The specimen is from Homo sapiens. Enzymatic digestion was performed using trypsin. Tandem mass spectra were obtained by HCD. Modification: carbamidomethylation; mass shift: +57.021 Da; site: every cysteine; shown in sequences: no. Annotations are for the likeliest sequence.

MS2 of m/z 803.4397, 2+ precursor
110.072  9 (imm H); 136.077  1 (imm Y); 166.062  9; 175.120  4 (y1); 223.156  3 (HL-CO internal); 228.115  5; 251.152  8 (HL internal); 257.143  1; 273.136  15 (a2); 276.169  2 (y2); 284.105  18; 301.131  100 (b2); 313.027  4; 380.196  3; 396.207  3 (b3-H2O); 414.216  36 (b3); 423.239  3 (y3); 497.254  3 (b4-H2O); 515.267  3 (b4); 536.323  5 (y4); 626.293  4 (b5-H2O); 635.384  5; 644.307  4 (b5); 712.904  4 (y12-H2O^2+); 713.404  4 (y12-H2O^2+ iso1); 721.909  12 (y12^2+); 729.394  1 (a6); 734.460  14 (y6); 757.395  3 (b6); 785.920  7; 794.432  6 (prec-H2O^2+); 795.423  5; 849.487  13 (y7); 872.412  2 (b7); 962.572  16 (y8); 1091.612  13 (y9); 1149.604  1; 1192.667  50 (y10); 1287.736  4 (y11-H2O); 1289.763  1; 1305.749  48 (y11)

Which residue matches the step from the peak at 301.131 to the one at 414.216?
Spacing 113.085 -> leucine or isoleucine (L/I), residue mass 113.084.

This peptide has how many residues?
Residues: 13.

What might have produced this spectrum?
YHLTELDVVLFTR
Confidence: 99%
Runners-up: none

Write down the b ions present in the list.
b2, b3, b4, b5, b6 and b7.

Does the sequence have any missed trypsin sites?
There are none.

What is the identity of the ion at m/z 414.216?
m/z: 414.216 | Ion: b3 | Description: the first 3 residues (YHL), charge 1+